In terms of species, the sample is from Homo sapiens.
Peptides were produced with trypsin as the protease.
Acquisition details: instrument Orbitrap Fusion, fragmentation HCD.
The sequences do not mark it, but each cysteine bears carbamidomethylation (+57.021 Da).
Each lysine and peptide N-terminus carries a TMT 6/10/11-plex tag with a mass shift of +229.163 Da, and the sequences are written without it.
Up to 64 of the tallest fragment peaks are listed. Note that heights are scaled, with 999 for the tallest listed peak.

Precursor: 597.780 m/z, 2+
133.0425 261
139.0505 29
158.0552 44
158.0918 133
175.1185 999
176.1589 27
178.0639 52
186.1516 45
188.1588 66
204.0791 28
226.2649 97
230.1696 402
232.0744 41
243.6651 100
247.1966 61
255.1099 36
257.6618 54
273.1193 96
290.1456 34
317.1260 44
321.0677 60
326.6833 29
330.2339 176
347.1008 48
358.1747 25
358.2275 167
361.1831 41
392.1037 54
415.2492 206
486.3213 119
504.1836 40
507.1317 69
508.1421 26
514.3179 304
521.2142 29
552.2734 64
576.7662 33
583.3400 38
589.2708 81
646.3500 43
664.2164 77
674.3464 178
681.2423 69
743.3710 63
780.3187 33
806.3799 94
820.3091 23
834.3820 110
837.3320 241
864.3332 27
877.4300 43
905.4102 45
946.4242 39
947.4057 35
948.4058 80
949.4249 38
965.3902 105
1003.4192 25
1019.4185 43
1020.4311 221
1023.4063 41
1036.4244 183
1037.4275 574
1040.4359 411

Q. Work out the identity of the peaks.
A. 175.12 (y1 +R) | 290.15 (y2 +D) | 361.18 (y3 +A) | 521.21 (y4 +C) | 681.24 (y5 +C) | 780.32 (y6 +V) | 837.33 (y7 +G) | 358.23 (b1 +Q) | 415.25 (b2 +G) | 514.32 (b3 +V) | 674.35 (b4 +C) | 834.38 (b5 +C) | 905.41 (b6 +A) | 1020.43 (b7 +D) | 158.09 (y1-17) | 273.12 (y2-17) | 504.18 (y4-17) | 664.22 (y5-17) | 820.31 (y7-17) | 1003.42 (b7-17) | 330.23 (a1) | 486.32 (a3) | 646.35 (a4) | 806.38 (a5) | 589.27 (parent-17^2) | 204.08 (internal CA-28) | 232.07 (internal CA) | 317.13 (internal GVC) | 321.07 (internal CC) | 347.10 (internal CAD) | 392.10 (internal CCA) | 507.13 (internal CCAD) | 133.04 (C(cam) immonium) | 230.17 (cleaved tag)

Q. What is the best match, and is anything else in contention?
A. QGVCCADR (very high, 99%)

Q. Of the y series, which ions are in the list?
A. y1, y2, y3, y4, y5, y6 and y7.

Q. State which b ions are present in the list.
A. b1, b2, b3, b4, b5, b6 and b7.